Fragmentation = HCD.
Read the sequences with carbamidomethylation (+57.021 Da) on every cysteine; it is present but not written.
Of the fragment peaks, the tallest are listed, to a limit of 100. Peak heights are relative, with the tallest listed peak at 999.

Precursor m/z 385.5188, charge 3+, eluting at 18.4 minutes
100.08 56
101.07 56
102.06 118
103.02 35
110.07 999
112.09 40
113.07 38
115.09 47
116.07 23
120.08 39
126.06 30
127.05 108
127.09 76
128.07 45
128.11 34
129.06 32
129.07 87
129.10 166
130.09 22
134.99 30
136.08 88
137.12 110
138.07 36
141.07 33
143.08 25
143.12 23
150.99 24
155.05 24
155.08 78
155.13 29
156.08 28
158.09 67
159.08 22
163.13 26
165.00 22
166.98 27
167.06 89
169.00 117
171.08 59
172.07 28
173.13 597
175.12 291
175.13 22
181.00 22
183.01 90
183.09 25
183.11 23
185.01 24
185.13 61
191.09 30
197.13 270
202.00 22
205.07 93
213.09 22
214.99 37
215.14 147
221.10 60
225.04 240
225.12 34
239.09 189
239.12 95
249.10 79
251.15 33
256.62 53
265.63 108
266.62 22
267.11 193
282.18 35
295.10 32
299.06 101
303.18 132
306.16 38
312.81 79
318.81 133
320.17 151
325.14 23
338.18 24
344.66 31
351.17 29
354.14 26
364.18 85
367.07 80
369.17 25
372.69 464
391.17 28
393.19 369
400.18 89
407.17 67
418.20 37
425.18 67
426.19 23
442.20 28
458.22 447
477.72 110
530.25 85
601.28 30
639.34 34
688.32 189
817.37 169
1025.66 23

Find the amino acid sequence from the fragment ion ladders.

Taking the precursor at m/z 385.5188 with its charge of 3+, we get a neutral mass of 1153.535 Da.

y series | from C-terminus | start H2O + H+ (19.018):
y1 175.12: +156.10 = R
y2 306.16: +131.04 = M
y3 393.19: +87.03 = S
y4 530.25: +137.06 = H
y5 601.28: +71.03 = A
y6 688.32: +87.04 = S
y7 817.37: +129.05 = E
Step from the final y ion to the whole peptide (MH+): 337.17 = a gap of unknown composition

Putting the steps together: {337.17}ESAHSMR. This is not a full sequence.

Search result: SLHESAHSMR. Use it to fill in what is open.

- SLH: calculated 337.175, observed 337.17
Total: 1153.530 Da calculated, 1153.535 Da from the precursor.

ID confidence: near certain
Peak annotations:
175.12 y1
306.16 y2
393.19 y3
530.25 y4
265.63 y4(2+)
601.28 y5
688.32 y6
344.66 y6(2+)
817.37 y7
477.72 y8(2+)
318.81 y8(3+)
338.18 b3
158.09 y1-17
256.62 y4-18(2+)
400.18 y7-18(2+)
183.11 b2-18
320.17 b3-18
173.13 a2
354.14 HES internal
425.18 HESA internal
102.06 imm. E
110.07 imm. H
112.09 imm. R-17